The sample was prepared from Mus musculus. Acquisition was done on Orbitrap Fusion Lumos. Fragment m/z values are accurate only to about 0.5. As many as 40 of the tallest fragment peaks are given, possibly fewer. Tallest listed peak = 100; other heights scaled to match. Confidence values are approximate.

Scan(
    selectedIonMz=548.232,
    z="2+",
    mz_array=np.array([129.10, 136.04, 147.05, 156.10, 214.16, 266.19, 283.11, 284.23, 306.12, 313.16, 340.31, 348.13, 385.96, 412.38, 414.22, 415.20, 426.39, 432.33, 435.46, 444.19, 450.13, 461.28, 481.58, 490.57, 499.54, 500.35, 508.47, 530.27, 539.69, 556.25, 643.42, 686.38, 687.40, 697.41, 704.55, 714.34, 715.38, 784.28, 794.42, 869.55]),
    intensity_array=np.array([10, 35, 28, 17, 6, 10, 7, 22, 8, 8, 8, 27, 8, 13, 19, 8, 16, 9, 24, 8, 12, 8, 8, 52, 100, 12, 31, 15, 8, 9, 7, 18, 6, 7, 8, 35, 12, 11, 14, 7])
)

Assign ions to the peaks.
147.05 (y1 +K), 284.23 (y2 +H), 214.16 (b2 +RG), 266.19 (y2-H2O), 697.41 (y7-H2O), 461.28 (y9-H2O^2+), 283.11 (b3-H3PO4), 340.31 (b4-H3PO4), 556.25 (b6-H3PO4), 643.42 (b7-H3PO4), 714.34 (b8-H3PO4), 794.42 (b8-H2O), 426.39 (b9-H3PO4^2+), 129.10 (a1 or y1-H2O), 784.28 (y8-H3PO4 or a8), 499.54 (precursor-H3PO4^2+)

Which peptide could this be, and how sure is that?
RGS[Phospho]GSESAHK
P(correct): 0.85
Other possibilities: RGSGS[Phospho]ESAHK (confidence 0.05)